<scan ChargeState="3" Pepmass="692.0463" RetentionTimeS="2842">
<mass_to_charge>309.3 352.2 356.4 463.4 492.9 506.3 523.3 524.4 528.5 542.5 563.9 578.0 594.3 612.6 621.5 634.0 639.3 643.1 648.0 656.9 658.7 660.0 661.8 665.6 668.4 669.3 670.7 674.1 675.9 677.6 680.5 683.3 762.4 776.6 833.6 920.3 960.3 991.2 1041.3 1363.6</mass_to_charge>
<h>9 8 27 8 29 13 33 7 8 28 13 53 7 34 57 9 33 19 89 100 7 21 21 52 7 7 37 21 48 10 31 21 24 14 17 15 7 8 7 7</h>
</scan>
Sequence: [+229.1629]-LRPDGSEVASAAPAPGPPR
P(correct): 90%
Error: +0.0 ppm
Taxon: Homo sapiens
Peaks accounted for: 352.2 (y3-NH3); 356.4 (b4++); 492.9 (b7++); 506.3 (y5-NH3); 523.3 (y5); 524.4 (y5 isotope); 542.5 (b8++); 578.0 (b9++); 594.3 (y6); 621.5 (b10++); 648.0 (b11-H2O++); 656.9 (b11++); 683.3 (b12-H2O++ or a4); 762.4 (y8); 776.6 (b14++); 833.6 (y9); 920.3 (y10); 1363.6 (y15)

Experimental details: Sample species: Homo sapiens. Recorded for this sample: run type: fraction series; material: hiPSC-derived pancreatic endocrine cells and adult pancreatic islets (mixed in TMT pool); extract: basic pH reversed-phase peptide fraction. Protease used: trypsin. Acquisition: CID on Orbitrap Fusion. Fragments were measured at unit resolution, so match them within 0.5 m/z.